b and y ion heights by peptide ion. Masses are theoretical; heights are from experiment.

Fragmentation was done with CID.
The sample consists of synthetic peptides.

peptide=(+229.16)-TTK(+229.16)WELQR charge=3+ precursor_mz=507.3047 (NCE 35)
- 175.12:14% <y(1)>
- 303.18:3% <y(2)>
- 331.22:3% <b(1)>
- 395.27:16% <b(3)²⁺>
- 416.26:28% <y(3)>
- 432.27:2% <b(2)>
- 488.31:14% <b(4)²⁺>
- 545.30:8% <y(4)>
- 552.83:83% <b(5)²⁺>
- 595.35:14% <y(7)²⁺>
- 609.37:35% <b(6)²⁺>
- 673.40:100% <b(7)²⁺>
- 731.38:5% <y(5)>
- 1189.69:2% <y(7)>

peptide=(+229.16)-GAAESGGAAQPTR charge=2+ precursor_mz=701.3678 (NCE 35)
- 276.17:4% <y(2)>
- 287.19:13% <b(1)>
- 358.23:28% <b(2)>
- 373.22:34% <y(3)>
- 379.20:2% <y(8)²⁺>
- 422.72:4% <y(9)²⁺>
- 429.27:32% <b(3)>
- 501.28:6% <y(4)>
- 558.31:72% <b(4)>
- 572.32:19% <y(5)>
- 643.35:11% <y(6)>
- 645.34:21% <b(5)>
- 757.40:30% <y(8)>
- 759.38:28% <b(7)>
- 830.42:34% <b(8)>
- 844.43:77% <y(9)>
- 901.46:40% <b(9)>
- 973.47:26% <y(10)>
- 1029.52:100% <b(10)>
- 1044.51:34% <y(11)>
- 1115.54:21% <y(12)>
- 1126.57:2% <b(11)>
- 1227.62:17% <b(12)>

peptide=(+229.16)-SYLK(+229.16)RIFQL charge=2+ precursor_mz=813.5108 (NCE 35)
- 317.20:5% <b(1)>
- 475.81:1% <b(4)²⁺>
- 480.27:7% <b(2)>
- 517.34:1% <y(6)²⁺>
- 553.86:18% <b(5)²⁺>
- 573.88:1% <y(7)²⁺>
- 593.35:4% <b(3)>
- 610.40:16% <b(6)²⁺>
- 655.41:7% <y(8)²⁺>
- 676.41:9% <y(5)>
- 683.93:43% <b(7)²⁺>
- 747.96:100% <b(8)²⁺>
- 950.61:7% <b(4)>
- 1033.67:8% <y(6)>
- 1106.71:1% <b(5)>
- 1146.76:5% <y(7)>
- 1219.79:1% <b(6)>
- 1309.82:7% <y(8)>
- 1366.86:3% <b(7)>

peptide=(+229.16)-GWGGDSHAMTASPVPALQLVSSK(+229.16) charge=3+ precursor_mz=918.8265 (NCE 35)
- 325.21:2% <y(4)²⁺>
- 376.28:26% <y(1)>
- 381.75:2% <y(5)²⁺>
- 445.78:3% <y(6)²⁺>
- 463.31:28% <y(2)>
- 473.27:7% <b(2)>
- 499.24:32% <b(8)²⁺>
- 502.32:3% <y(7)²⁺>
- 530.29:5% <b(3)>
- 550.34:40% <y(3)>
- 564.76:24% <b(9)²⁺>
- 586.37:31% <y(9)²⁺>
- 587.31:9% <b(4)>
- 615.28:24% <b(10)²⁺>
- 635.90:7% <y(10)²⁺>
- 649.41:39% <y(4)>
- 650.80:25% <b(11)²⁺>
- 684.43:19% <y(11)²⁺>
- 694.32:69% <b(12)²⁺>
- 702.34:43% <b(5)>
- 727.94:10% <y(12)²⁺>
- 742.84:14% <b(13)²⁺>
- 762.49:29% <y(5)>
- 763.46:28% <y(13)²⁺>
- 789.37:18% <b(6)>
- 792.38:84% <b(14)²⁺>
- 813.99:9% <y(14)²⁺>
- 840.90:14% <b(15)²⁺>
- 876.42:41% <b(16)²⁺>
- 879.51:12% <y(15)²⁺>
- 890.55:51% <y(6)>
- 926.43:10% <b(7)>
- 932.96:12% <b(17)²⁺>
- 983.55:7% <y(17)²⁺>
- 997.47:46% <b(8)>
- 1003.63:15% <y(7)>
- 1027.07:19% <y(18)²⁺>
- 1053.54:40% <b(19)²⁺>
- 1074.67:9% <y(8)>
- 1084.58:4% <y(19)²⁺>
- 1103.07:34% <b(20)²⁺>
- 1113.09:4% <y(20)²⁺>
- 1128.51:12% <b(9)>
- 1141.60:5% <y(21)²⁺>
- 1146.59:10% <b(21)²⁺>
- 1171.72:100% <y(9)>
- 1190.10:6% <b(22)²⁺>
- 1229.56:5% <b(10)>
- 1234.64:6% <y(22)²⁺>
- 1270.79:5% <y(10)>
- 1300.59:25% <b(11)>
- 1367.85:51% <y(11)>
- 1387.63:12% <b(12)>
- 1454.88:17% <y(12)>
- 1484.68:2% <b(13)>
- 1525.92:6% <y(13)>
- 1583.75:20% <b(14)>
- 1626.96:3% <y(14)>
- 1680.80:8% <b(15)>
- 1758.00:1% <y(15)>

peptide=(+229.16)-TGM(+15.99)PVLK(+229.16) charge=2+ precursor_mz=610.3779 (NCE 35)
- 331.22:18% <b(1)>
- 376.28:33% <y(1)>
- 388.24:14% <b(2)>
- 445.27:5% <y(6)²⁺>
- 489.36:24% <y(2)>
- 535.27:47% <b(3)>
- 588.43:29% <y(3)>
- 685.48:100% <y(4)>
- 731.40:11% <b(5)>
- 832.52:5% <y(5)>
- 844.48:14% <b(6)>
- 889.54:12% <y(6)>

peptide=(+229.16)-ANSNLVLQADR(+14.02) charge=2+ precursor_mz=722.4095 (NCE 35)
- 301.21:13% <b(1)>
- 304.16:2% <y(2)>
- 358.21:3% <y(6)²⁺>
- 375.20:4% <y(3)>
- 415.25:12% <b(2)>
- 502.28:9% <b(3)>
- 503.26:7% <y(4)>
- 515.29:1% <y(9)²⁺>
- 572.31:4% <y(10)²⁺>
- 616.33:53% <b(4)>
- 715.41:14% <y(6)>
- 729.41:41% <b(5)>
- 828.48:88% <b(6)>
- 941.56:46% <b(7)>
- 942.54:29% <y(8)>
- 1029.57:17% <y(9)>
- 1069.62:24% <b(8)>
- 1140.66:10% <b(9)>
- 1143.61:33% <y(10)>
- 1255.68:100% <b(10)>

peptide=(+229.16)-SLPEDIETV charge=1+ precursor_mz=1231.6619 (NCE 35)
- 430.29:15% <b(2)>
- 656.38:9% <b(4)>
- 771.41:100% <b(5)>
- 802.38:11% <y(7)>
- 884.49:26% <b(6)>
- 915.47:5% <y(8)>
- 1013.54:45% <b(7)>
- 1114.58:23% <b(8)>

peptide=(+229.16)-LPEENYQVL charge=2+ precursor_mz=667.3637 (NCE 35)
- 231.17:33% <y(2)>
- 343.25:17% <b(1)>
- 636.34:33% <y(5)>
- 812.44:17% <b(5)>
- 975.50:33% <b(6)>
- 991.47:33% <y(8)>
- 1103.56:100% <b(7)>

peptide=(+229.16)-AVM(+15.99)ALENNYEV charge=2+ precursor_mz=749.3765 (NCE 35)
- 247.13:4% <y(2)>
- 301.21:4% <b(1)>
- 400.28:11% <b(2)>
- 410.19:4% <y(3)>
- 524.24:4% <y(4)>
- 547.31:11% <b(3)>
- 618.35:16% <b(4)>
- 638.28:18% <y(5)>
- 731.43:100% <b(5)>
- 767.32:16% <y(6)>
- 860.47:33% <b(6)>
- 880.40:2% <y(7)>
- 951.44:4% <y(8)>
- 974.52:11% <b(7)>
- 1088.56:13% <b(8)>
- 1098.48:7% <y(9)>
- 1251.62:31% <b(9)>

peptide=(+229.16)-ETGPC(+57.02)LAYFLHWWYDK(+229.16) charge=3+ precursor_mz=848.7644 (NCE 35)
- 359.21:6% <b(1)>
- 376.28:50% <y(1)>
- 460.26:2% <b(2)>
- 491.30:19% <y(2)>
- 513.77:1% <y(5)²⁺>
- 517.28:5% <b(3)>
- 582.30:13% <y(6)²⁺>
- 614.33:1% <b(4)>
- 638.84:5% <y(7)²⁺>
- 654.37:56% <y(3)>
- 712.37:5% <y(8)²⁺>
- 759.88:97% <b(11)²⁺>
- 774.37:13% <b(5)>
- 793.90:8% <y(9)²⁺>
- 829.42:7% <y(10)²⁺>
- 840.45:37% <y(4)>
- 852.92:13% <b(12)²⁺>
- 887.45:11% <b(6)>
- 945.96:36% <b(13)²⁺>
- 958.49:43% <b(7)>
- 1014.51:5% <y(13)²⁺>
- 1026.52:100% <y(5)>
- 1027.50:63% <b(14)²⁺>
- 1043.02:5% <y(14)²⁺>
- 1085.01:47% <b(15)²⁺>
- 1093.54:12% <y(15)²⁺>
- 1121.55:26% <b(8)>
- 1163.58:32% <y(6)>
- 1268.62:26% <b(9)>
- 1276.67:6% <y(7)>
- 1381.70:67% <b(10)>
- 1423.74:3% <y(8)>
- 1518.76:3% <b(11)>
- 1586.80:1% <y(9)>

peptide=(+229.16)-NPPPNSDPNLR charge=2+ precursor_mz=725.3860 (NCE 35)
- 344.21:18% <b(1)>
- 441.27:2% <b(2)>
- 499.30:100% <y(4)>
- 505.26:4% <y(9)²⁺>
- 553.78:9% <y(10)²⁺>
- 912.45:4% <y(8)>
- 951.47:72% <b(7)>
- 1009.51:5% <y(9)>
- 1106.56:34% <y(10)>
- 1275.65:1% <b(10)>